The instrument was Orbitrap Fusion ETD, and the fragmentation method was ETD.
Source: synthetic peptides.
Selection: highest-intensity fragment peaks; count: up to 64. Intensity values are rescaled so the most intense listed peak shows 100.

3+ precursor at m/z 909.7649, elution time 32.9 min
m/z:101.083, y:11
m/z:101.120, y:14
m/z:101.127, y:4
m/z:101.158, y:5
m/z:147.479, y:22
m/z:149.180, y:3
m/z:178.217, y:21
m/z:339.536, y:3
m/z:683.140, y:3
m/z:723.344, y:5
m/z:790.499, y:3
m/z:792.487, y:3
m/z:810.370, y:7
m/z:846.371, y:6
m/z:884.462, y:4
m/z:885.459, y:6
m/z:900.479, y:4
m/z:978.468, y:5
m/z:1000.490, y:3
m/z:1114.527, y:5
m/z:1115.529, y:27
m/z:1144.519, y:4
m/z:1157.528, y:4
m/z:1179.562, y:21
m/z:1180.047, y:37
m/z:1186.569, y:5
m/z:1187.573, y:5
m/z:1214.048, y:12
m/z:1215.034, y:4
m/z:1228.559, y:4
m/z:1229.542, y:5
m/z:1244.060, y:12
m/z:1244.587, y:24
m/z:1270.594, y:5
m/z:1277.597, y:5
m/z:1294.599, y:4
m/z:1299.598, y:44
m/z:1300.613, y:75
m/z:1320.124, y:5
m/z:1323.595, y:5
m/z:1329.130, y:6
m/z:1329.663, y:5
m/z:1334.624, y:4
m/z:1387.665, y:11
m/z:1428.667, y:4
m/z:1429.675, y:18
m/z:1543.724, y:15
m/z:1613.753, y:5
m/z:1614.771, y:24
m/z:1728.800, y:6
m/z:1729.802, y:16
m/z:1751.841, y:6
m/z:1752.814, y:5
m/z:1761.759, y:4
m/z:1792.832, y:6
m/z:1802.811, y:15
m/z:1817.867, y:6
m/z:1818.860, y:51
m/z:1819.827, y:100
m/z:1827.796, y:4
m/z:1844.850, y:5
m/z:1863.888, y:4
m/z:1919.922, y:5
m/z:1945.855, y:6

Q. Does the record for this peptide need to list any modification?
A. Yes; cyclisation to pyroglutamate on the N-terminus.

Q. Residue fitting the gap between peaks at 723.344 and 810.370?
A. That is a gap of 87.026, so it matches serine (S) (residue mass 87.032).

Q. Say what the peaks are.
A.
900.479: y(8)
1863.888: y(16)
884.462: z(8)
1299.598: z(11) +NWD
1613.753: z(14) +NIS
1179.562: z(21)++
1244.060: z(22)++ +E
1300.613: z(23)++ +L
723.344: c(6)
810.370: c(7) +S
978.468: c(9) +AP
1115.529: c(10) +H
1229.542: c(11) +N
1429.675: c(13) +IS
1543.724: c(14) +N
1729.802: c(15) +W
1844.850: c(16) +D
1945.855: c(17) +T
1000.490: z(9)+H
1186.569: z(10)+H
1614.771: z(14)+H
1751.841: z(15)+H
1919.922: z(17)+H
1228.559: c(11)-H
1428.667: c(13)-H
1728.800: c(15)-H
1187.573: z(10)+H isotope

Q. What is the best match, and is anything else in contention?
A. (-17.03)-QLEHQSSAPHNISNWDTEQIQPGK (0.99)

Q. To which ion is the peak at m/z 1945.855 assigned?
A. m/z 1945.855 corresponds to c(17), i.e. the first 17 residues (QLEHQSSAPHNISNWDT), charge 1+.

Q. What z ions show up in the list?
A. z8, z11, z14, z21, z22 and z23.